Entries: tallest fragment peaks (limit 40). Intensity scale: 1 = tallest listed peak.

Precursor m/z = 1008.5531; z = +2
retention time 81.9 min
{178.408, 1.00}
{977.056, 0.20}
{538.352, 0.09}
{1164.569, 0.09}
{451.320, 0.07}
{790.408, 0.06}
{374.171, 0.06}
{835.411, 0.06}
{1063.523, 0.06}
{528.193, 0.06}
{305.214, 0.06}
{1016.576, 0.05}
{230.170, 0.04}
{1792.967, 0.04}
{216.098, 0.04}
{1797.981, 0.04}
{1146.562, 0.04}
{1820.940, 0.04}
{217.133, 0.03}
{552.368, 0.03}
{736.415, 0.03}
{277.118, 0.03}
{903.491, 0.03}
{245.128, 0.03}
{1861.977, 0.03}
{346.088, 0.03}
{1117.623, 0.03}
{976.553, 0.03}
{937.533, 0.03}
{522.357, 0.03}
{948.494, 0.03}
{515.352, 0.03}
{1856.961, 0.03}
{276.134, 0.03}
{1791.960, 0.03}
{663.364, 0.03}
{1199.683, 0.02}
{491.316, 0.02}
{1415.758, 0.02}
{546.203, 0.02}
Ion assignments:
451.32 y1 +K[TMTpro]
538.35 y2 +S
515.35 b2 +[TMTpro]-PL
790.41 b4 +C[Carbamidomethyl]D
903.49 b5 +L
1016.58 b6 +L
1117.62 b7 +T
736.42 y4-CH4SO
976.55 precursor-CH4SO++
305.21 whole tag
Hits:
* [TMTpro]-PLC[Carbamidomethyl]DLLTVM[Oxidation]DSK[TMTpro] (90%)
Modified residues: a TMTpro tag on the N-terminus, carbamidomethylation on C3, oxidation on M9 and a TMTpro tag on K12
Calculated mass: 2015.0928 Da
Bonds covered: 7 of 11
Neutral mass: 2015.092 Da
Residues the ladder does not order: P1-L2, C3-D4, V8-D10

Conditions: The sample material stems from Homo sapiens. Recorded for this sample: strain: HCT116; material: cell lysate; extract: soluble fraction after 48-58 °C heat gradient; multiplexed treatments: water control, O-acetyl-ADP-ribose, ADP-ribose, nicotinamide, NAD, AMP (1 mM each). The proteins had been digested by trypsin. The peptide ions were fragmented by HCD; the mass spectrometer was Orbitrap Fusion Lumos.